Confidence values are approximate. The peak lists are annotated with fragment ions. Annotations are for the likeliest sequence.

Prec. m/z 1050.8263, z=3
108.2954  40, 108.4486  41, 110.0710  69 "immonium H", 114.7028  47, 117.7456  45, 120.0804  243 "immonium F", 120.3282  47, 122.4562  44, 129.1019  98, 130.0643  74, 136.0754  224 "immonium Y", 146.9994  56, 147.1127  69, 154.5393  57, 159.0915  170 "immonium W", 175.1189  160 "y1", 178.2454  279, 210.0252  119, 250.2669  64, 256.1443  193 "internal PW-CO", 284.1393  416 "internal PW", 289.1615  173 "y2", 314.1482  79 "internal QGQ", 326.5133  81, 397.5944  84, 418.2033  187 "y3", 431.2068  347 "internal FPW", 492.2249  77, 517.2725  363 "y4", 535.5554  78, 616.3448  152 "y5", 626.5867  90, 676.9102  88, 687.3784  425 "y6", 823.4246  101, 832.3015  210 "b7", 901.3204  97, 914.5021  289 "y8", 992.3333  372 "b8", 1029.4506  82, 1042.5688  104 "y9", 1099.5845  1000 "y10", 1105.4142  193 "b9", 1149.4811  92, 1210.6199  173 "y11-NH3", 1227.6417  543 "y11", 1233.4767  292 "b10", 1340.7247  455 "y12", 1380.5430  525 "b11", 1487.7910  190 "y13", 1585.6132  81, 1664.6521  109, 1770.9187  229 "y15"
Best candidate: C(cam)AHADNYC(cam)IQFPWFIQGQNIAVVENR (99%)
Molecular formula: C140H204N40O40S2; Theoretical neutral mass: 3149.4600 Da; Share of listed intensity explained: 78%; Backbone bonds with an ion: 17 of 25; Order not fixed by the main ion series: C1-Y7, P12-W13, N19-I20

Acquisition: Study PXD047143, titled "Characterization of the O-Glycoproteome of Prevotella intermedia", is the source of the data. The sample comes from Prevotella intermedia ATCC 25611 = DSM 20706. Sample details: strain: ATCC 25611. Proteolytic enzyme: trypsin. The peptides were measured on Orbitrap Fusion Lumos.